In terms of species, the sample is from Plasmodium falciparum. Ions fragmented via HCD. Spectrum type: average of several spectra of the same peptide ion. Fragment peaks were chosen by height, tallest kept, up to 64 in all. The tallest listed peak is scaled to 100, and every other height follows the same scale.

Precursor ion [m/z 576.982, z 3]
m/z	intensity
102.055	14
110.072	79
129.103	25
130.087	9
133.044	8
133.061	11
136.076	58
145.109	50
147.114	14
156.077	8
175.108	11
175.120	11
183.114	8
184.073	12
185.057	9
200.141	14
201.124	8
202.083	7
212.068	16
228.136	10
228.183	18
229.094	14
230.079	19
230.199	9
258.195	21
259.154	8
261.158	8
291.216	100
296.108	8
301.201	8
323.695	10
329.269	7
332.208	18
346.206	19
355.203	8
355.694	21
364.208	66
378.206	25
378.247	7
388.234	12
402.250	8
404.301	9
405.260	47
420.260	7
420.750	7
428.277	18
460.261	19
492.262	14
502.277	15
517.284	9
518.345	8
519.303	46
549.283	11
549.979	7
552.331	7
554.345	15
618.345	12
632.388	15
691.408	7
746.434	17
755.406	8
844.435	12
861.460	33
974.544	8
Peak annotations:
y1	291.216
y2	405.260
y3	519.303
y4	632.388
y5	746.434
y6	861.460
y7	974.544
b1	258.195
b4	618.345
b5	755.406
b5(2+)	378.206
b7(2+)	492.262
b8(2+)	549.283
y2-NH3	388.234
y3-NH3	502.277
y6-NH3	844.435
b4-CH4SO	554.345
b5-CH4SO	691.408
a1	230.199
a2	329.269
int(NI-CO)	200.141
int(DN-CO)	202.083
int(NI)	228.136
int(NN)	229.094
int(DN)	230.079
H immonium	110.072
tag ion	145.109
Call: (itraq4)-IVM(ox)NHIDNINNK(itraq4) - 99%
PTMs: an iTRAQ 4-plex tag on the N-terminus, oxidation on M3 and an iTRAQ 4-plex tag on K12
Explained intensity: 55%
Bond coverage: 9 of 11
Residues the ladder does not order: V2-N4